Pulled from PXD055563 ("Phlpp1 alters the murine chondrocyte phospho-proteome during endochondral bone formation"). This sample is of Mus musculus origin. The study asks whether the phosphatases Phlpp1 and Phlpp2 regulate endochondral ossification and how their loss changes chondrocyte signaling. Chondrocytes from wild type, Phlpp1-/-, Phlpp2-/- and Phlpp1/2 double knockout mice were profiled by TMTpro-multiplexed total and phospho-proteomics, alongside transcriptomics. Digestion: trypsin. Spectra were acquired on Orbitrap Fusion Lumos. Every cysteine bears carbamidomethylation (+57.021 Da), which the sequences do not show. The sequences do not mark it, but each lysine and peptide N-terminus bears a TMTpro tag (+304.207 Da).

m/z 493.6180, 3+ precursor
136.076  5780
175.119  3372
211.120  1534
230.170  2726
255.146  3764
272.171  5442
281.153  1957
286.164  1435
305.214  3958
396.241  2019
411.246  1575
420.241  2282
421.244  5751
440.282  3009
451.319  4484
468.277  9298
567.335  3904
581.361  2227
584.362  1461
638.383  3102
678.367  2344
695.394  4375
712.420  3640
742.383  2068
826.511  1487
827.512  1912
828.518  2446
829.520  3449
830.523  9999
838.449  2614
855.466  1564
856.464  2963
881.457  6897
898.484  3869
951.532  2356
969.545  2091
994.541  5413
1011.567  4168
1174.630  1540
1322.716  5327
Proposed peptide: YLGEQGVRPR 0.99
PTMs: only the fixed ones
Monoisotopic mass: 1477.8326 Da
Explained intensity: 54%
Backbone bonds with an ion: 7 of 9
From protein: Phosphoethanolamine/phosphocholine phosphatase (Phospho1, Q8R2H9)
Precursor neutral mass: 1477.832 Da
Order taken from the database: G6-R8
Matched peaks: 136.076 is Imm-Y; 175.119 is y1+; 255.146 is y2-NH3+; 272.171 is y2+; 305.214 is intact tag; 411.246 is y3-NH3+; 440.282 is a1+; 468.277 is b1+; 567.335 is y5-NH3+; 581.361 is b2+; 584.362 is y5+; 638.383 is b3+; 695.394 is y6-NH3+; 712.420 is y6+; 881.457 is y8-NH3+; 898.484 is y8+; 994.541 is y9-NH3+; 1011.567 is y9+